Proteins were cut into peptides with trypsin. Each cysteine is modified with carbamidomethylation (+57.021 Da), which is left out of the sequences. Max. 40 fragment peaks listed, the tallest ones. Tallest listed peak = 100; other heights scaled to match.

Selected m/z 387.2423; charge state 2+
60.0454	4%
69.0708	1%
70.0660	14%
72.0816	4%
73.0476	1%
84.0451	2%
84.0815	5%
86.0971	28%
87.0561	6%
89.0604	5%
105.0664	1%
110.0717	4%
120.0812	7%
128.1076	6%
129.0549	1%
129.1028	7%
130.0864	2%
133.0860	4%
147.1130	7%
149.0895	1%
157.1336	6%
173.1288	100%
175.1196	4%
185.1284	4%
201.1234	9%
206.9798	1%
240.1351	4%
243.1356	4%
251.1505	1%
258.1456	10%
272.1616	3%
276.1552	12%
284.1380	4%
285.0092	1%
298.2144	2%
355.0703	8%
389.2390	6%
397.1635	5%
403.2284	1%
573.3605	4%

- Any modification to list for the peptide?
  No, there is none to report.

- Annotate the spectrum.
  147.11 is y1, 276.16 is y2, 389.24 is y3, 573.36 is y5, 201.12 is b2, 272.16 is b3, 129.10 is y1-H2O, 130.09 is y1-NH3, 258.15 is y2-H2O, 60.05 is a1, 173.13 is a2, 157.13 is internal IA-CO, 185.13 is internal IA, 243.14 is internal IE, 298.21 is internal IAL, 84.05 is imm E-H2O, 84.08 is imm K-NH3, 86.10 is imm L/I

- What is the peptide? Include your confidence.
  SIALIEK [high]